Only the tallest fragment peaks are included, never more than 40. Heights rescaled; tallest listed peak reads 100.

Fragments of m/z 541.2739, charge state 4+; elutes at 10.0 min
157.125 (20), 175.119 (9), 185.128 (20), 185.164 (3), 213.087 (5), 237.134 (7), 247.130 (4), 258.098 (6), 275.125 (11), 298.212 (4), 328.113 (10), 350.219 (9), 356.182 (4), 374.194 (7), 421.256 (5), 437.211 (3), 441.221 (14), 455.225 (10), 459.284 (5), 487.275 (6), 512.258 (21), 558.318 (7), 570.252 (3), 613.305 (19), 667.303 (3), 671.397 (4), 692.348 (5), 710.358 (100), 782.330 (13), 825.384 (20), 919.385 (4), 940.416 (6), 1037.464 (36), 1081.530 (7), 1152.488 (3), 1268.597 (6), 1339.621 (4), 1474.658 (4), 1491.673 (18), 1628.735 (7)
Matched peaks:
mz,ion
175.12,y1
185.13,b2
213.09,internal PD
237.13,internal VH
247.13,internal HH-CO
275.13,internal HH
298.21,b3
328.11,internal PDD
350.22,internal IVH
374.19,internal VHH
421.26,internal AIVH
441.22,y3
455.23,internal PDKN
487.28,internal IVHH
512.26,y4
613.31,y5
667.30,internal PDKNPD
671.40,b6
692.35,y6-H2O
710.36,y6
825.38,y7
940.42,y8
1037.46,y9
1474.66,y13-NH3
1491.67,y13
1628.74,y14
Putative peptide: LAIVHHPDKNPDDPTAHER
P(correct): 0.99
Theoretical neutral mass: 2161.0665 Da
Intensity explained: 81%
Cleavages seen: 12 of 18
Protein match: J domain-containing protein (SMACR_07415, A0A8S8ZLT3)
Observed mass: 2161.066 Da
Residues whose order the peaks leave open: L1-A2, V4-H5, P7-N10, H17-E18

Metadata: The analysed material came from Sordaria macrospora. Experimental condition: strain: R19027 (wild type); genotype: wild type; genome: PRJNA391581; material: mycelium; time: 7 days; medium: BMM liquid medium; method: trypsin digestion, pH 8. Proteins were subjected to digestion with trypsin.